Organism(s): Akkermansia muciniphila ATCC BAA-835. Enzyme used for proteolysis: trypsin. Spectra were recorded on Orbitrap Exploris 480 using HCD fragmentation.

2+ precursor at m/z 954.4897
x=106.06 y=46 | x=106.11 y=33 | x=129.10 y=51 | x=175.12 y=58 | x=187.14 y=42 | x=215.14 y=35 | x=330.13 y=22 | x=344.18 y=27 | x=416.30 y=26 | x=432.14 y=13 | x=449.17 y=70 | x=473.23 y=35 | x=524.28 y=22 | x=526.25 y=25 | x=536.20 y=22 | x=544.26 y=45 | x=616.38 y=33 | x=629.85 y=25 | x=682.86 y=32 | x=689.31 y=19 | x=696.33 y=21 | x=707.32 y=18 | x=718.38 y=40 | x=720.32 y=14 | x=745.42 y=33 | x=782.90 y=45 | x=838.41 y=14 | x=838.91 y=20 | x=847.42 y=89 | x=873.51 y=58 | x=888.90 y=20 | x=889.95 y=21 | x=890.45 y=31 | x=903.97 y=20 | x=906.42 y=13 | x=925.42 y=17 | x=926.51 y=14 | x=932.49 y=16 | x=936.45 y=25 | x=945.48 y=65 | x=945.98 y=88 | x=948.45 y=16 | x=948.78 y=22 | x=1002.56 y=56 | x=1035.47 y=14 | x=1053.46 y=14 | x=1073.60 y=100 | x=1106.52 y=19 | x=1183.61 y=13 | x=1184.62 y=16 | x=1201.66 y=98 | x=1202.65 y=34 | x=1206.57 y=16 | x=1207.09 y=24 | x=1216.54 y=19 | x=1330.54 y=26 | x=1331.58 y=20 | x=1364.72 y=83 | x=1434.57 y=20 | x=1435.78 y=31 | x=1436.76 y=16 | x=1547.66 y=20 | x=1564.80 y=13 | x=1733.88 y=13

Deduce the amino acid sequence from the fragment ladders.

At charge 2+, a precursor m/z of 954.4897 gives a neutral mass of 1906.965 Da.

Take water plus a proton (19.018) as the start and read the y series from the C-terminus:
y1 175.12: +156.10 = R
y3 416.30: +241.18 = a gap consistent with K + L/I
y5 616.38: +200.08 = a gap consistent with A + E, or C + P
y6 745.42: +129.04 = E
y7 873.51: +128.09 = K
y8 1002.56: +129.05 = E
y9 1073.60: +71.04 = A
y10 1201.66: +128.06 = Q
y11 1364.72: +163.06 = Y
y13 1564.80: +200.08 = a gap consistent with A + E, or C + P
From the final y ion to the whole peptide (MH+): 343.17 = a gap (residues unknown)

b ladder, starting at 1.007 for a proton, read from the N-terminus:
b2 215.14: +214.13 = a gap consistent with L/I + T
b3 344.18: +129.04 = E
b4 473.23: +129.05 = E
b5 544.26: +71.03 = A
b6 707.32: +163.06 = Y
b8 906.42: +199.10 = a gap consistent with A + Q
b9 1035.47: +129.05 = E
b? 1733.88: +698.41 = a gap (residues unknown)
Last b ion to MH+ minus water: 156.08 = R

So far the sequence reads [214.13]EEAYQAEKE[200.08][241.18]R, with masses in place of the unread parts.

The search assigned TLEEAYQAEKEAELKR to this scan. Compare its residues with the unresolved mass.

TL accounts for the 214.13 gap (calc. 214.132).
AE accounts for the 200.08 gap (calc. 200.080).
LK accounts for the 241.18 gap (calc. 241.179).
Total: 1906.964 Da calculated, 1906.965 Da from the precursor.

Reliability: 0.99
Annotation: y1 = 175.12; y3 = 416.30; y5 = 616.38; y6 = 745.42; y7 = 873.51; y8 = 1002.56; y9 = 1073.60; y10 = 1201.66; y11 = 1364.72; y11²⁺ = 682.86; y12²⁺ = 718.38; y13 = 1564.80; y13²⁺ = 782.90; y14²⁺ = 847.42; y15²⁺ = 903.97; b2 = 215.14; b3 = 344.18; b4 = 473.23; b5 = 544.26; b6 = 707.32; b8 = 906.42; b9 = 1035.47; b15 = 1733.88; y10-NH3 = 1184.62; y14-H2O²⁺ = 838.41; y14-NH3²⁺ = 838.91; b5-H2O = 526.25; b6-H2O = 689.31; a2 = 187.14; parent-H2O²⁺ = 945.48; parent-NH3²⁺ = 945.98; EEA internal = 330.13